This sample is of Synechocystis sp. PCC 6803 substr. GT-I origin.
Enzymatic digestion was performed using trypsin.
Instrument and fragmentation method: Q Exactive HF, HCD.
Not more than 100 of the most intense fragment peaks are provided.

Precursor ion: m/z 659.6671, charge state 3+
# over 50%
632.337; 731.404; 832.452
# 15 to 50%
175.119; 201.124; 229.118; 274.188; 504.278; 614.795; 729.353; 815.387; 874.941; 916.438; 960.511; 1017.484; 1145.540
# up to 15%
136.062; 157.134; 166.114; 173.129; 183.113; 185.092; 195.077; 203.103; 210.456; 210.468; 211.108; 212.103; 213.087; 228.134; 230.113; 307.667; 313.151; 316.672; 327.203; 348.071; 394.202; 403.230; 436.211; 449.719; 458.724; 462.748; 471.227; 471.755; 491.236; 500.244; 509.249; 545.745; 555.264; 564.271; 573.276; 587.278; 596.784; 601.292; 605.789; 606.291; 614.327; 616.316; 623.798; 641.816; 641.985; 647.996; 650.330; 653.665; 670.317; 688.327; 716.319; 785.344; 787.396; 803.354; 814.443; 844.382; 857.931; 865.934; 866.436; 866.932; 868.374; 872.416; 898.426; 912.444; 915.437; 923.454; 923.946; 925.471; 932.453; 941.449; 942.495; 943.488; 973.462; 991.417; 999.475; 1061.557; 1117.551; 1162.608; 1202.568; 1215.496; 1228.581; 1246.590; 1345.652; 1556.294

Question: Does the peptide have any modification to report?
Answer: The answer is no.

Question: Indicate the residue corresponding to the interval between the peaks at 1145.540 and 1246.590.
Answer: The gap equals 101.050 and corresponds to threonine (T), which has a residue mass of 101.048.

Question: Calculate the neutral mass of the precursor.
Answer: M = (m/z − 1.00728) × 3 = 1975.979 Da.

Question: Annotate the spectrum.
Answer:
m/z 175.12: y1
m/z 185.09: int TT-H2O
m/z 201.12: a2
m/z 203.10: int TT
m/z 211.11: b2-H2O
m/z 212.10: int TQ-H2O
m/z 228.13: int VQ
m/z 229.12: b2
m/z 230.11: int TQ
m/z 274.19: y2
m/z 307.67: y5-H2O 2+
m/z 316.67: y5 2+
m/z 403.23: y3
m/z 449.72: b8-H2O 2+
m/z 458.72: b8 2+
m/z 471.76: y8-H2O 2+
m/z 500.24: b9-H2O 2+
m/z 504.28: y4
m/z 509.25: b9 2+
m/z 564.27: b10-H2O 2+
m/z 573.28: b10 2+
m/z 587.28: b5
m/z 614.33: y5-H2O
m/z 614.80: b11-H2O 2+
m/z 623.80: b11 2+
m/z 632.34: y5
m/z 653.67: precursor-H2O 3+
m/z 688.33: a6
m/z 716.32: b6
m/z 731.40: y6
m/z 787.40: a7
m/z 814.44: y7-H2O
m/z 815.39: b7
m/z 832.45: y7
m/z 865.93: y15-H2O 2+
m/z 866.44: y15-NH3 2+
m/z 866.93: y15-NH3 2+ 13C
m/z 874.94: y15 2+
m/z 898.43: b8-H2O
m/z 916.44: b8
m/z 923.45: y16-H2O 2+
m/z 923.95: y16-NH3 2+
m/z 932.45: y16 2+
m/z 942.50: y8-H2O
m/z 943.49: y8-NH3
m/z 960.51: y8
m/z 999.48: b9-H2O
m/z 1017.48: b9
m/z 1061.56: y9
m/z 1117.55: a10
m/z 1145.54: b10
m/z 1162.61: y10
m/z 1228.58: b11-H2O
m/z 1246.59: b11
m/z 1345.65: b12

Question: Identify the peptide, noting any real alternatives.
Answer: LDSDREVTTQTVQTEVR, 0.99

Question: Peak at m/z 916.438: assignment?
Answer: The signal at m/z 916.438 is annotated b8: the first 8 residues (LDSDREVT), charge 1+.

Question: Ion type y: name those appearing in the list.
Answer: y1, y2, y3, y4, y5, y6, y7, y8, y9, y10, y15 and y16.